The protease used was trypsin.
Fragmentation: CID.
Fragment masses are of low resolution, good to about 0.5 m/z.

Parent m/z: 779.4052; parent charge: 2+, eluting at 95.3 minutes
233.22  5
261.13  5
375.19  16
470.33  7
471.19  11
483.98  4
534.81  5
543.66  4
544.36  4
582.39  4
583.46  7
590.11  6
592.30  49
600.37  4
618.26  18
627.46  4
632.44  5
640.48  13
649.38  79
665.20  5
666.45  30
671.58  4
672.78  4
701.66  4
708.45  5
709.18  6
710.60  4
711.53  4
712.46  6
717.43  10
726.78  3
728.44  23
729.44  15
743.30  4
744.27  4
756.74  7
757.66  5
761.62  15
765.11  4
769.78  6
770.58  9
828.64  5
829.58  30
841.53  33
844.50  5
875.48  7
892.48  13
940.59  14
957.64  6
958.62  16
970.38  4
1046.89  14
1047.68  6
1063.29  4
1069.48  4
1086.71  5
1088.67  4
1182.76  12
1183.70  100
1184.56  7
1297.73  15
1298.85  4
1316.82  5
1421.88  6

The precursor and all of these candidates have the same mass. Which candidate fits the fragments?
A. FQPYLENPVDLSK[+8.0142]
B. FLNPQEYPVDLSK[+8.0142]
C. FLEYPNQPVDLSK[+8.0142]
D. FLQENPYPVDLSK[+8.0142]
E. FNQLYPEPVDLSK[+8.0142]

It is B, FLNPQEYPVDLSK[+8.0142].

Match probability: 99%
Fragment matches:
1183.70 → y10+
649.38 → y11++
592.30 → y10++
666.45 → y6+
829.58 → y7+
375.19 → b3+
958.62 → y8+
729.44 → b6+
1297.73 → y11+
940.59 → y8-H2O+
640.48 → y11-H2O++
892.48 → b7+
770.58 → prec-H2O++
470.33 → y4+
875.48 → b7-NH3+
1184.56 → y10+ M+1
712.46 → b6-NH3+
1086.71 → y9+
261.13 → b2+
233.22 → a2+
1316.82 → b11+
711.53 → b6-H2O+
600.37 → b5+
582.39 → b5-H2O+
1088.67 → b9+